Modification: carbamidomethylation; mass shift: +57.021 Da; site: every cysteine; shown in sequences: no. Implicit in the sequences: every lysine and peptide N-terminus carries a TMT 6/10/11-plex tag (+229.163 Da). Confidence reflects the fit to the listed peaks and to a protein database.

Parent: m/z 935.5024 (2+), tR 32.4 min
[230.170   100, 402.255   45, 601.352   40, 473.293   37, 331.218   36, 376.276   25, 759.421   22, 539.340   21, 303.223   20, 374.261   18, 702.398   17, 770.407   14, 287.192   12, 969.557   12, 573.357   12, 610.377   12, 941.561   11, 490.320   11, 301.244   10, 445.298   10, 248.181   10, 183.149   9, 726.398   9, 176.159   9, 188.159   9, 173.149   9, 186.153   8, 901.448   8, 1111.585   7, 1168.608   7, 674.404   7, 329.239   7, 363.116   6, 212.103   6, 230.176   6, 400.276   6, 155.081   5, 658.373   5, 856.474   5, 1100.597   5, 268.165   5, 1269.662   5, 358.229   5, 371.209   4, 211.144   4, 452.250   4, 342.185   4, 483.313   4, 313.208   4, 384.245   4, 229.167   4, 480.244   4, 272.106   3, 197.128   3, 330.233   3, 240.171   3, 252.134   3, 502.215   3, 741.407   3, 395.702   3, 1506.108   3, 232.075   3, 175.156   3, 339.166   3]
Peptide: TAAQTGPLMCAYK
Assignment confidence: secure
Matched intensity: 76%
Bonds covered: 12 of 12
Residues whose order the peaks leave open: none
Ion assignments: 230.17 -> intact tag, 402.26 -> b2, 601.35 -> b4, 473.29 -> b3, 331.22 -> b1, 376.28 -> y1, 759.42 -> b6, 539.34 -> y2, 303.22 -> a1, 374.26 -> a2, 702.40 -> b5, 770.41 -> y4, 969.56 -> b8, 573.36 -> a4, 610.38 -> y3, 941.56 -> a8, 445.30 -> a3, 183.15 -> PL-CO internal, 901.45 -> y5, 1111.59 -> y7, 1168.61 -> y8, 674.40 -> a5, 363.12 -> MCA internal, 155.08 -> GP internal, 856.47 -> b7, 1100.60 -> b9, 268.17 -> GPL internal, 1269.66 -> y9, 211.14 -> PL internal, 342.19 -> PLM internal, 384.25 -> b2-H2O, 502.22 -> PLMC internal, 741.41 -> b6-H2O, 232.08 -> CA internal

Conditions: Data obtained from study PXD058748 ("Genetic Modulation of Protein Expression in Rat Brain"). Organism(s): Rattus norvegicus. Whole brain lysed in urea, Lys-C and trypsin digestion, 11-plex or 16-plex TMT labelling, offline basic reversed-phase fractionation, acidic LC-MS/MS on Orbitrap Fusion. Recorded for this sample: material: whole brain. The proteins were cleaved with trypsin. The peptide ions were fragmented by HCD; the mass spectrometer was Orbitrap Fusion.